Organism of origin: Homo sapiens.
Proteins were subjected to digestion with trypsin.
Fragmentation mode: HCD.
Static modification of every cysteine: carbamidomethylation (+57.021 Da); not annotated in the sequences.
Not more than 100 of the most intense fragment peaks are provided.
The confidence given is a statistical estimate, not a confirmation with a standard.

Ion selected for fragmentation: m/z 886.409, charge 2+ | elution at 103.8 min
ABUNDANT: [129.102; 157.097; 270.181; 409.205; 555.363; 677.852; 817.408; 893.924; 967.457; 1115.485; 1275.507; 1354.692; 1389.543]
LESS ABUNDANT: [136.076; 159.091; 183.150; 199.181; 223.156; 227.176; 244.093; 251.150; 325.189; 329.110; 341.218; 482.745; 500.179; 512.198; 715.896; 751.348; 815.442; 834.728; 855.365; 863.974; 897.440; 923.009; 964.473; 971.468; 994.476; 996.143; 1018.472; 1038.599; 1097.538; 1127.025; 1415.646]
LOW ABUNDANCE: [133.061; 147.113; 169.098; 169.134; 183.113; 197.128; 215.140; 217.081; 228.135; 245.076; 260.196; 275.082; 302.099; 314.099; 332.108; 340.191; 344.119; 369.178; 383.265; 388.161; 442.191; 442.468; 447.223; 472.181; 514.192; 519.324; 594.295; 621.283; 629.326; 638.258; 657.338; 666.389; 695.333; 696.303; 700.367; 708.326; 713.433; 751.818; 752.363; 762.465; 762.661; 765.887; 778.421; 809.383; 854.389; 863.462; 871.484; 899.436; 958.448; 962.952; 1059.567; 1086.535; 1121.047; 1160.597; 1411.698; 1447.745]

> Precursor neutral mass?
Neutral mass = 2 × (m/z − 1.00728) = 1770.803 Da.

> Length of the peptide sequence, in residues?
Residue count: 14.

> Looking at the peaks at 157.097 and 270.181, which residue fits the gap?
The step is 113.084; leucine or isoleucine (L/I) has residue mass 113.084 and matches it.

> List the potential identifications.
(+43.01)-ILLNCPYCTFNADK
Confidence in the match: very strong, 99%

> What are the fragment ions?
ion	m/z
a1	129.102
Imm-Y	136.076
y1	147.113
b1	157.097
b2	270.181
LLN internal	341.218
b3	383.265
y4	447.223
y5	594.295
y10++	638.258
b5	657.338
y6	695.333
y12++	751.818
y7	855.365
b7-H2O	899.436
y9	1115.485
y10	1275.507
y11	1389.543

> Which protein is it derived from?
Activity-dependent neuroprotector homeobox protein (ADNP, Q9H2P0), residues 105 to 118.

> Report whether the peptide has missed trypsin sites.
No missed cleavages.